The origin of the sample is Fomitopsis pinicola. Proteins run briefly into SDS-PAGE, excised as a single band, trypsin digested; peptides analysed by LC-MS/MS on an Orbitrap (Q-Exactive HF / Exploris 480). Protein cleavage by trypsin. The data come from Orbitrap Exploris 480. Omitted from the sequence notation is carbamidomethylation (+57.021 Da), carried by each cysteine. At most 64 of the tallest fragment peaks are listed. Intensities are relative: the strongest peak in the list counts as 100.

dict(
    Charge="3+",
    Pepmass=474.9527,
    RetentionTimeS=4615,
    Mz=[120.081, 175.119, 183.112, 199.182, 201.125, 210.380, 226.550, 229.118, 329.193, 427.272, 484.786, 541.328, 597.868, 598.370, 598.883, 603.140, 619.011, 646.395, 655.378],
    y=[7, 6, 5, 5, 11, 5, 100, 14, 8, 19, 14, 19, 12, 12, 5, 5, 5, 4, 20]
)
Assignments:
m/z 175.12: y1
m/z 329.19: y3
m/z 598.37: y5
m/z 427.27: y8++
m/z 484.79: y9++
m/z 541.33: y10++
m/z 597.87: y11++
m/z 655.38: y12++
m/z 229.12: b2
m/z 201.13: a2
Possible peptides:
1) IDILDAALLRPGR, firm, 99%
Calculated monoisotopic mass: 1421.8354 Da; Mass error: +0.6 ppm; Explained intensity: 49%; Bonds covered: 8 of 12; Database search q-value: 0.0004; Observed mass: 1421.836 Da